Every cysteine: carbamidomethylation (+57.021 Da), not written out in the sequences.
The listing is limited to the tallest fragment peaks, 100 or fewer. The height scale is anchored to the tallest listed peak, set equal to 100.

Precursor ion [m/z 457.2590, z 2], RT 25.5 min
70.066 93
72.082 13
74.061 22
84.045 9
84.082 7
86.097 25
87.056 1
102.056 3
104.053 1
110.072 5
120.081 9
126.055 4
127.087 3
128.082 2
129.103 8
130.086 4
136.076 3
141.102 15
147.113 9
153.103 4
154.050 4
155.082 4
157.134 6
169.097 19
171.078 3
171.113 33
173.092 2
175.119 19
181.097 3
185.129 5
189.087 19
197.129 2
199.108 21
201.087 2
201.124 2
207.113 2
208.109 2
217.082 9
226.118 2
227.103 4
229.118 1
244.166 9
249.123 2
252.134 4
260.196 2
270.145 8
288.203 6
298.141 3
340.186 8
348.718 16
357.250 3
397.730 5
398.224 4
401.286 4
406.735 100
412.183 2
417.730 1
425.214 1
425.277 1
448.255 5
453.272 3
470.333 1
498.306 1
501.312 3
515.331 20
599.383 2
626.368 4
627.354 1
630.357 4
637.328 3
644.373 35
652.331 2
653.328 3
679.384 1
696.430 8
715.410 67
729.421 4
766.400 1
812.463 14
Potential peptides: {"TPAENLLR": "99%"}
Mods: none
Mass error: +0.6 ppm
Matched intensity: 71%
Bonds covered: 7 of 7
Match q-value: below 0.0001
Precursor neutral mass: 912.503 Da
Residues the ladder does not order: none
Peak identities: 70.066 [Imm-P] | 74.061 [a1] | 84.045 [Imm-E-H2O] | 86.097 [Imm-L/I] | 87.056 [Imm-N] | 102.056 [Imm-E] | 141.102 [int(PA-CO)] | 169.097 [int(PA)] | 171.113 [a2] | 173.092 [int(AE-CO)] | 175.119 [y1] | 181.097 [b2-H2O] | 199.108 [b2] | 201.087 [int(AE)] | 252.134 [b3-H2O] | 270.145 [b3] | 288.203 [y2] | 298.141 [int(PAE)] | 397.730 [y7-H2O²⁺] | 398.224 [y7-NH3²⁺] | 401.286 [y3] | 406.735 [y7²⁺] | 412.183 [int(PAEN)] | 448.255 [p-H2O²⁺] | 498.306 [y4-NH3] | 515.331 [y4] | 626.368 [y5-H2O] | 644.373 [y5] | 715.410 [y6] | 812.463 [y7]

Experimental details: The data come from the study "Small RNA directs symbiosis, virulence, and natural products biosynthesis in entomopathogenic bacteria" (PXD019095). The biological source of the sample is Photorhabdus laumondii. The digest was prepared with trypsin. The experiment used Q Exactive as its mass spectrometer.